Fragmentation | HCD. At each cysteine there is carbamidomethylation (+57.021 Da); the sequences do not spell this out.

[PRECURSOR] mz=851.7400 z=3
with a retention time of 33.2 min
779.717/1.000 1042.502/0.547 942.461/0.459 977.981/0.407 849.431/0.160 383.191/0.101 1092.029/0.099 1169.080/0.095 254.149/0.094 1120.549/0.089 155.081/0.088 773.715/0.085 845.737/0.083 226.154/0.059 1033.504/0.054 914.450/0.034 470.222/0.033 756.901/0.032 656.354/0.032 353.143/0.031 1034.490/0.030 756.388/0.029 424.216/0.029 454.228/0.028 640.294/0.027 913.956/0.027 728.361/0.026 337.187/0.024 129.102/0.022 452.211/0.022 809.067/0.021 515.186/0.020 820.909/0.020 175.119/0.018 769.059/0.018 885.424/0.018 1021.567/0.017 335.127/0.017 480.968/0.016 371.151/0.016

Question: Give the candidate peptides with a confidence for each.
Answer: ESPGVEAGEGEAEKEEAGAQGRPLR (prob. 0.99)

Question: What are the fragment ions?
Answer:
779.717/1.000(y23^3+) 1042.502/0.547(y20^2+) 942.461/0.459(y18^2+) 977.981/0.407(y19^2+) 849.431/0.160(y16^2+) 383.191/0.101(internal PGVE) 1092.029/0.099(y21^2+) 1169.080/0.095(y23^2+) 254.149/0.094(internal PGV) 1120.549/0.089(y22^2+) 155.081/0.088(internal PG) 773.715/0.085(?) 845.737/0.083(parent-H2O^3+) 226.154/0.059(?) 1033.504/0.054(y20-H2O^2+) 914.450/0.034(y17^2+ isotope) 470.222/0.033(b5) 756.901/0.032(?) 656.354/0.032(y12^2+) 353.143/0.031(b4-H2O) 1034.490/0.030(?) 756.388/0.029(y14^2+) 424.216/0.029(?) 454.228/0.028(internal PGVEA) 640.294/0.027(?) 913.956/0.027(y17^2+) 728.361/0.026(?) 337.187/0.024(?) 129.102/0.022(?) 452.211/0.022(b5-H2O) 809.067/0.021(?) 515.186/0.020(?) 820.909/0.020(y15^2+) 175.119/0.018(y1) 769.059/0.018(?) 885.424/0.018(?) 1021.567/0.017(?) 335.127/0.017(?) 480.968/0.016(?) 371.151/0.016(b4)